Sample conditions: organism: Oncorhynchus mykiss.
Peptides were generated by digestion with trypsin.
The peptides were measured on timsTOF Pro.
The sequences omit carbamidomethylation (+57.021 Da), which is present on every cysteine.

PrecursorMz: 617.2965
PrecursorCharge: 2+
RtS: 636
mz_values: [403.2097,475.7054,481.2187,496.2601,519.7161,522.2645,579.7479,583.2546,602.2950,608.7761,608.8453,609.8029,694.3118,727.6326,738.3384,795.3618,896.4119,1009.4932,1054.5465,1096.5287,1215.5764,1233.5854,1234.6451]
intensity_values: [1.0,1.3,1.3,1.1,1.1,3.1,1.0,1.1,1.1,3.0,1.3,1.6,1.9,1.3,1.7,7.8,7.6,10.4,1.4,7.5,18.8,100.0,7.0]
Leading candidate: HSLTGSEYPSR [99%]
Mods: none | Mass error: -0.1 ppm | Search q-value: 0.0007 | Observed mass: 1232.578 Da | Order not fixed by the main ion series: S6-E7, Y8-R11
Ions assigned: [(522.2645, "y4"), (738.3384, "y6"), (795.3618, "y7"), (896.4119, "y8"), (1009.4932, "y9"), (1096.5287, "y10"), (496.2601, "b5"), (694.3118, "b7-18"), (608.7761, "p-17^2"), (1233.5854, "p")]